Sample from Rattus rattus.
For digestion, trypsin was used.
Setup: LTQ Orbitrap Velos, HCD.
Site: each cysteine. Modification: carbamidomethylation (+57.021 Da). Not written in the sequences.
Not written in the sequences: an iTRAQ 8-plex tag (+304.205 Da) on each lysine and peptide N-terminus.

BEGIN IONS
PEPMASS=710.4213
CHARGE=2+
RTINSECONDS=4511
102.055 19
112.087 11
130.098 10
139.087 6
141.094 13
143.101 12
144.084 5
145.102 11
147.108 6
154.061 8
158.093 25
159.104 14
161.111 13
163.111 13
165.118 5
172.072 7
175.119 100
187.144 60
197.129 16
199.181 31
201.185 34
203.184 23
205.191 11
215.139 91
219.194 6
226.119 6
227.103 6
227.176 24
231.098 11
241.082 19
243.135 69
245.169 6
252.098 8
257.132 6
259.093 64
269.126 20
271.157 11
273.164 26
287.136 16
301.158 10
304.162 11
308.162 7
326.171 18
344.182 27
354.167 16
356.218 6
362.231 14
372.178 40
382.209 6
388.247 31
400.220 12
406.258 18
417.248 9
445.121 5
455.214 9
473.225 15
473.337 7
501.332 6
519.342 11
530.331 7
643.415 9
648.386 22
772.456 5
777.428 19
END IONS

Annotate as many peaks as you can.
175.119 is y1; 304.162 is y2; 417.248 is y3; 530.331 is y4; 643.415 is y5; 772.456 is y6; 406.258 is b1; 519.342 is b2; 648.386 is b3; 777.428 is b4; 158.093 is y1-17; 287.136 is y2-17; 400.220 is y3-17; 501.332 is b2-18; 354.167 is int(LEE-18); 356.218 is int(EIL); 372.178 is int(LEE); 102.055 is E immonium; 112.087 is R-17 immonium

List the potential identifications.
TLEEILLER
Conf.: 99%
Other possibilities: none found

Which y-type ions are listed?
y1, y2, y3, y4, y5 and y6.

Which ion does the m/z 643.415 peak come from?
That peak, m/z 643.415, is y5: the last 5 residues (ILLER), charge 1+.

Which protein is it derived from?
C3H1-type domain-containing protein (Zc3h11a, A0ABK0LL44, Rattus norvegicus), residues 350 to 358 (shared; other genes: 1).

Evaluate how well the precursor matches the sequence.
Theoretical m/z 710.4217; mass error -0.5 ppm.